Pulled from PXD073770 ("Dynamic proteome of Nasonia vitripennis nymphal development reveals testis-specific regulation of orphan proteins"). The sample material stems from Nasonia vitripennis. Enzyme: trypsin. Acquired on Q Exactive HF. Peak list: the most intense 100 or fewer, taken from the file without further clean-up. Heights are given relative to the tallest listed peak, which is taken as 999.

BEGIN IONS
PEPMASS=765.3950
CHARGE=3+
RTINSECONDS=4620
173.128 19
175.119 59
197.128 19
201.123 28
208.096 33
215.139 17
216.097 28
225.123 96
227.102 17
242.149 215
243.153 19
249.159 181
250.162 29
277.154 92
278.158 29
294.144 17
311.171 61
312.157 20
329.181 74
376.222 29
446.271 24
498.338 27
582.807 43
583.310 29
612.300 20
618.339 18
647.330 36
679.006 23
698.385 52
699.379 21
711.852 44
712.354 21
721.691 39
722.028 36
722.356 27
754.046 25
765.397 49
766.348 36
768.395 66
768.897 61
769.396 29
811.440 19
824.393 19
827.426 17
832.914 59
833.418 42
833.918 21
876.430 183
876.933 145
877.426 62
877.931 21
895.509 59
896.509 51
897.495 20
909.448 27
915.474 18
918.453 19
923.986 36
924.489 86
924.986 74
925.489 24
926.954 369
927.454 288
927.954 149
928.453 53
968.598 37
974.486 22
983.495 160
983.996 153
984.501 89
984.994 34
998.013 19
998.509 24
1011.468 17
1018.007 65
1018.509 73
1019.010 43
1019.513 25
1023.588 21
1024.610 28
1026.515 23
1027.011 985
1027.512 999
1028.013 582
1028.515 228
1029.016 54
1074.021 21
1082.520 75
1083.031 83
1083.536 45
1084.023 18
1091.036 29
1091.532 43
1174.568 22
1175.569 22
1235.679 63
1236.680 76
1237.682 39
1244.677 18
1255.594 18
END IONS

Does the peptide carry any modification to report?
No modifications to list.

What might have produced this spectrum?
LQSLTSELEEVRGNYESALR [99%]

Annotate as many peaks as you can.
175.119 y1 +R, 446.271 y4 +SAL, 909.448 y8, 582.807 y10^2+ +VR, 647.330 y11^2+ +E, 711.852 y12^2+ +E, 768.395 y13^2+ +L, 832.914 y14^2+ +E, 876.430 y15^2+ +S, 926.954 y16^2+ +T, 983.495 y17^2+ +L, 1027.011 y18^2+ +S, 1091.036 y19^2+ +Q, 242.149 b2 +LQ, 329.181 b3 +S, 824.393 y14-NH3^2+, 974.486 y17-H2O^2+, 1018.007 y18-H2O^2+, 1082.520 y19-NH3^2+, 225.123 b2-NH3, 311.171 b3-H2O, 312.157 b3-NH3, 173.128 int. SL-CO, 197.128 int. LT-H2O, 201.123 int. SL, 215.139 int. LT, 216.097 int. QS, 243.153 b2 isotope, 583.310 y10^2+ isotope, 712.354 y12^2+ isotope, 768.897 y13^2+ isotope, 769.396 y13^2+ 2nd isotope, 833.418 y14^2+ isotope, 833.918 y14^2+ 2nd isotope, 876.933 y15^2+ isotope, 927.454 y16^2+ isotope, 927.954 y16^2+ 2nd isotope, 928.453 y16^2+ 3rd isotope, 983.996 y17^2+ isotope, 984.501 y17^2+ 2nd isotope, 984.994 y17^2+ 3rd isotope, 1018.509 y18-H2O^2+ isotope, 1019.010 y18-H2O^2+ 2nd isotope, 1019.513 y18-H2O^2+ 3rd isotope, 1027.512 y18^2+ isotope, 1028.013 y18^2+ 2nd isotope, 1028.515 y18^2+ 3rd isotope, 1083.031 y19-NH3^2+ isotope, 1083.536 y19-NH3^2+ 2nd isotope, 1091.532 y19^2+ isotope

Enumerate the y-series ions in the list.
y1, y4, y8, y10, y11, y12, y13, y14, y15, y16, y17, y18 and y19.